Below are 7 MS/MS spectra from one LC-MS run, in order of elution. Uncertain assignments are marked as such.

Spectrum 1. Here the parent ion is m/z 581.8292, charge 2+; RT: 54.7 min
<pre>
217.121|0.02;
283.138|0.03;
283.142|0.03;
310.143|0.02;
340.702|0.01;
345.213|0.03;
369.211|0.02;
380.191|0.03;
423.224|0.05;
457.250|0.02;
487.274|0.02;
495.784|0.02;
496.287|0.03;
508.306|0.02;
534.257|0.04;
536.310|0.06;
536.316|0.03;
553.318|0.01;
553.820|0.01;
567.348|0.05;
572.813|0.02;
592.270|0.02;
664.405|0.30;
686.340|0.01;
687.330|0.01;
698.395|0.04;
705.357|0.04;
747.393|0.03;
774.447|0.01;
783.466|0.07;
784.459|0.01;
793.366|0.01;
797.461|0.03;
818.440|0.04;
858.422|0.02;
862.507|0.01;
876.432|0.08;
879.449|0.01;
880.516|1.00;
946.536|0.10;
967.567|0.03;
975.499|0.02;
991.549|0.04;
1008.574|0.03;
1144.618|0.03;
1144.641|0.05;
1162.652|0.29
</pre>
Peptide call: GPQPPDILKPT (0.99)
Chemical formula: C53H87N13O16 | Intensity explained: 78% | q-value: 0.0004 | Peptide ends: one end was not made by the enzyme
Fragment matches: 880.516 [y8], 664.405 [PPDILK internal], 1162.652 [parent], 946.536 [b9], 783.466 [y7], 536.310 [PPDIL internal], 567.348 [PDILK internal], 423.224 [PPDI internal], 991.549 [y9-NH3], 818.440 [b8], 705.357 [b7], 283.138 [b3], 380.191 [b4], 345.213 [y3], 1008.574 [y9], 217.121 [y2], 572.813 [parent-H2O 2+], 592.270 [b6], 495.784 [y9-H2O 2+], 862.507 [y8-H2O], 553.820 [y10 2+ 13C], 553.318 [y10 2+]

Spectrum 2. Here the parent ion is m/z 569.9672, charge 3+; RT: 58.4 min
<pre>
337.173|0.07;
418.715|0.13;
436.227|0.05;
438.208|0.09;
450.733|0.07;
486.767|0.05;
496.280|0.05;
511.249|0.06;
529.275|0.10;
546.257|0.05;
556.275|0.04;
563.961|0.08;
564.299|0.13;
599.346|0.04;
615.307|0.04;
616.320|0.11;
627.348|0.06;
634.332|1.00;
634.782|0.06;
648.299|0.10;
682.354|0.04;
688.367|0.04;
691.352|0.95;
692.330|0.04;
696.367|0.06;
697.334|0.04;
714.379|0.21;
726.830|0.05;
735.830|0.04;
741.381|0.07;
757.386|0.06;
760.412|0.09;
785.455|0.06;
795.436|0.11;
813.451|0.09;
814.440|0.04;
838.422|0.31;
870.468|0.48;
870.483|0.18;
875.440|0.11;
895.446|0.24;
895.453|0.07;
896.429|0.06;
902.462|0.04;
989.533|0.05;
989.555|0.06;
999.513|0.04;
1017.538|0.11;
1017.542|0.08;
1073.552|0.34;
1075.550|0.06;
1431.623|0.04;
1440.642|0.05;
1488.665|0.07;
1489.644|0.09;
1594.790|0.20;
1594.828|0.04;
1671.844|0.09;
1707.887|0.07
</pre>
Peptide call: INDK(cam)VSVGFGPTFNR (0.50); (cam)-INDKVSVGFGPTFNR (0.20); IND(cam)KVSVGFGPTFNR (0.05)
The peaks do not settle the modification site.
Fragment matches under the best match: 634.332 [y5], 691.352 [y6], 870.468 [b8], 838.422 [y7], 895.446 [y8], 714.379 [b6], 1594.790 [y14], 564.299 [parent-H2O 3+ 13C], 1017.538 [b9], 795.436 [b7-H2O], 616.320 [y5-H2O], 529.275 [b10-NH3 2+], 813.451 [b7], 563.961 [parent-H2O 3+], 337.173 [y6-H2O 2+], 1707.887 [parent], 696.367 [b6-H2O], 511.249 [b4-NH3], 627.348 [b5], 785.455 [a7], 436.227 [y3]

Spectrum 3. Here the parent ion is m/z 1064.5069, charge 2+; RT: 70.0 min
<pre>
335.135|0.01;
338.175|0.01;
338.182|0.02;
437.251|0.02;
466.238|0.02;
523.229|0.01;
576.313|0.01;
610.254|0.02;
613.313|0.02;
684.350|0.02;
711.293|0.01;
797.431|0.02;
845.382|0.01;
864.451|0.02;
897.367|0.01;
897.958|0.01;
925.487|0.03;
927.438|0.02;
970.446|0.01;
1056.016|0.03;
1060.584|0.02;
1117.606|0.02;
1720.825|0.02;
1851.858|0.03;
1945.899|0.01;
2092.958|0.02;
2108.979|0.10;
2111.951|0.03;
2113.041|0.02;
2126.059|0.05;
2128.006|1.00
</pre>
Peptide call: YLMDSTGENGPVENLAVYR (0.90)
Chemical formula: C92H142N24O32S | Intensity explained: 73% | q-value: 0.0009 | Peptide ends: one end was not made by the enzyme
Fragment matches: 2128.006 [parent], 1851.858 [y17], 1060.584 [y9], 1117.606 [y10], 338.182 [y2], 437.251 [y3], 1720.825 [y16], 610.254 [b5], 864.451 [y7], 897.367 [b8], 711.293 [b6], 523.229 [b4]

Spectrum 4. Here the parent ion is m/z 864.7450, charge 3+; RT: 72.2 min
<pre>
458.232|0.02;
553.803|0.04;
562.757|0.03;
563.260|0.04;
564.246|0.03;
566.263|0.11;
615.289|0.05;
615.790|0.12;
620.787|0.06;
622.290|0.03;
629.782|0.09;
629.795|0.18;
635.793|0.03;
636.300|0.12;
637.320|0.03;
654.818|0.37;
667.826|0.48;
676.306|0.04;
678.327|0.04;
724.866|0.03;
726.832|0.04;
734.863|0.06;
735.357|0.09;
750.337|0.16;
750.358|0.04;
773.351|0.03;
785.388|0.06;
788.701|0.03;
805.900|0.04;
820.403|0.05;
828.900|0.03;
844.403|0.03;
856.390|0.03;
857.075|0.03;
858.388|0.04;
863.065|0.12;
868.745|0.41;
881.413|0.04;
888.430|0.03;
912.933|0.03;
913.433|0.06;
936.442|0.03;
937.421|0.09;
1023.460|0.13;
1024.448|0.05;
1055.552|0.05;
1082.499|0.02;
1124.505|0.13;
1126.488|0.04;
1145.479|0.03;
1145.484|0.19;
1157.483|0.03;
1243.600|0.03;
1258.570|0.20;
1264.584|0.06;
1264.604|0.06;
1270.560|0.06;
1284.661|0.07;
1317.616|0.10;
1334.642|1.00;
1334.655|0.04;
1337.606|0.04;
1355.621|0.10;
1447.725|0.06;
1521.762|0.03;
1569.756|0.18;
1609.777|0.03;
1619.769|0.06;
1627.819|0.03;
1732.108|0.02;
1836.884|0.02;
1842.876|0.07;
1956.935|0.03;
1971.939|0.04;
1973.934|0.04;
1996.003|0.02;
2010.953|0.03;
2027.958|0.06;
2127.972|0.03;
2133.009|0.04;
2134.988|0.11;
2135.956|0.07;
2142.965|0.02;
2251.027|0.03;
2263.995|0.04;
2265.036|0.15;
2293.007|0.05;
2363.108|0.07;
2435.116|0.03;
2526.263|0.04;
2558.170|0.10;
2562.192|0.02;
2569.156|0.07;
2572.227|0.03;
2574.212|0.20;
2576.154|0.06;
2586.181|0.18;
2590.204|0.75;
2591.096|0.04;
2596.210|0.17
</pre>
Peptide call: unidentified

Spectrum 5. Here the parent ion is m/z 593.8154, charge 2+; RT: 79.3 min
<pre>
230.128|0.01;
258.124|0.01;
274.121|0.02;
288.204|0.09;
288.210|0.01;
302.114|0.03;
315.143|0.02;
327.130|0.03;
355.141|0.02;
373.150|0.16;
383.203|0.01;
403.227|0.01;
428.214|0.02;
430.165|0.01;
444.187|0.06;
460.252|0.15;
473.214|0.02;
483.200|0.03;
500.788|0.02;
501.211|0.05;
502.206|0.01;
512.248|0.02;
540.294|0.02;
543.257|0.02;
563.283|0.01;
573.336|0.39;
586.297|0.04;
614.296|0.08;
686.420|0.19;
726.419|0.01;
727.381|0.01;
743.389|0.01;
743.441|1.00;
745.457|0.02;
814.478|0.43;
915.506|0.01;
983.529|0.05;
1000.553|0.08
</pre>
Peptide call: ADWAGIIGDIR (0.99)
Chemical formula: C53H83N15O16 | Intensity explained: 94% | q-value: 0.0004 | Peptide ends: one end was not made by the enzyme
Fragment matches: 743.441 [y7], 814.478 [y8], 573.336 [y5], 686.420 [y6], 373.150 [b3], 460.252 [y4], 288.204 [y2], 614.296 [b6], 1000.553 [y9], 444.187 [b4], 983.529 [y9-NH3], 501.211 [b5], 586.297 [a6], 302.114 [DW internal], 483.200 [b5-H2O], 473.214 [a5], 315.143 [WAG internal], 274.121 [DW-CO internal], 355.141 [b3-H2O], 500.788 [y9 2+], 403.227 [y3], 726.419 [y7-NH3], 230.128 [WA-CO internal], 258.124 [WA internal], 727.381 [b7]

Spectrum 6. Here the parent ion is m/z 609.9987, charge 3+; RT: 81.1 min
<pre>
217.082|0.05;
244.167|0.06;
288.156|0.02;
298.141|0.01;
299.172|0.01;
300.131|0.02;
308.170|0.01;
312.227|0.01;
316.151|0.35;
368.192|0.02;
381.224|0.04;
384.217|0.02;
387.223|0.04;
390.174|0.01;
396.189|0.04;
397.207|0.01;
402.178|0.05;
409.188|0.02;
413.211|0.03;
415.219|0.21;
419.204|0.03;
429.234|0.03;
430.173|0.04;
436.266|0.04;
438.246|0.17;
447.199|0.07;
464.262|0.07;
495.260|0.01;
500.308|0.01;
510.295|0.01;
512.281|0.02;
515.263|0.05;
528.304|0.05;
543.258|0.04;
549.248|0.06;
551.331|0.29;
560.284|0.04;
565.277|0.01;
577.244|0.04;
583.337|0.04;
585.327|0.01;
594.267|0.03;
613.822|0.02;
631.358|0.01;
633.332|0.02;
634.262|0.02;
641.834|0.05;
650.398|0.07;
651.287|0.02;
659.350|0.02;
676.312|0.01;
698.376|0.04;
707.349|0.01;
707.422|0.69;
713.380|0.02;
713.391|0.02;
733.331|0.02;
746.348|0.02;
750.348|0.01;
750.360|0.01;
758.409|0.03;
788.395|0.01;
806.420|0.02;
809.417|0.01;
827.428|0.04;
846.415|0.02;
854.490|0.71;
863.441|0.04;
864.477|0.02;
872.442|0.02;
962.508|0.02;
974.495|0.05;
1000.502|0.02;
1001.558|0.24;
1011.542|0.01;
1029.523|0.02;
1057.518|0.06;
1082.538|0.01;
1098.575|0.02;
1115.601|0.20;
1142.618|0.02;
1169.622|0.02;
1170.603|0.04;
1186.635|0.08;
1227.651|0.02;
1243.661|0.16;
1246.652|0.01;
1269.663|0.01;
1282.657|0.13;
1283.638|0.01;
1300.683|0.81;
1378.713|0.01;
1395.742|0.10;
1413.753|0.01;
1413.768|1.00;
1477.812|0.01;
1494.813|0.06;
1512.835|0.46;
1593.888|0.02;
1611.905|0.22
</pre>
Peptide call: SEVVIGGANFFGVLGHPK (0.99)
Chemical formula: C85H130N22O23 | Intensity explained: 77% | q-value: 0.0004 | Peptide ends: one end was not made by the enzyme
Fragment matches: 1413.768 [y14], 1300.683 [y13], 854.490 [y8], 707.422 [y7], 1512.835 [y15], 316.151 [b3], 551.331 [y5], 1001.558 [y9], 1611.905 [y16], 415.219 [b4], 1115.601 [y10], 438.246 [y4], 1243.661 [y12], 1186.635 [y11], 650.398 [y6], 244.167 [y2], 528.304 [b5], 974.495 [b10], 217.082 [b2], 387.223 [a4], 827.428 [b9], 381.224 [y3], 300.131 [GGAN internal], 1169.622 [y11-NH3], 288.156 [a3], 409.188 [NFF internal], 613.822 [y12-NH3 2+], 1098.575 [y10-NH3], 713.380 [b8], 510.295 [b5-H2O], 308.170 [LGH internal], 500.308 [a5], 299.172 [IGGA internal], 397.207 [b4-H2O], 809.417 [b9-H2O], 585.327 [b6], 298.141 [b3-H2O], 312.227 [VVI internal]

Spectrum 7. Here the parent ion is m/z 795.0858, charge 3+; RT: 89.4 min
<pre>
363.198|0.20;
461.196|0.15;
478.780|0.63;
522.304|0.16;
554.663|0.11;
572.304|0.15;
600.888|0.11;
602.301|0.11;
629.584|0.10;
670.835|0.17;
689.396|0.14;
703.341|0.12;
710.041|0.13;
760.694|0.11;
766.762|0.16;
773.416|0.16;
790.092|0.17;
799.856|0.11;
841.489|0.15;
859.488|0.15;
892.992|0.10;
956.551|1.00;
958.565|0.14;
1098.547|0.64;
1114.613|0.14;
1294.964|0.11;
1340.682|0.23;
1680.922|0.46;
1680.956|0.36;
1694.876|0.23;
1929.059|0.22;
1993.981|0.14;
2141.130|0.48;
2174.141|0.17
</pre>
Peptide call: ELPDFTPLVEQASPAVVNISTR (0.90)
Chemical formula: C106H171N27O35 | Intensity explained: 58% | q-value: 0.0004 | Peptide ends: one end was not made by the enzyme
Fragment matches: 956.551 [y9], 478.780 [y9 2+], 2141.130 [y20], 1680.922 [y16], 1340.682 [b12], 1694.876 [b16], 1929.059 [y18], 363.198 [y3], 522.304 [y10 2+], 572.304 [y5-H2O], 841.489 [y8-H2O], 859.488 [y8], 689.396 [y6], 1114.613 [y11], 703.341 [b6]

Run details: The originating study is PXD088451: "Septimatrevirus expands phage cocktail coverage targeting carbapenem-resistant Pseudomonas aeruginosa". Peptides were generated by digestion with trypsin. Instrument | timsTOF HT.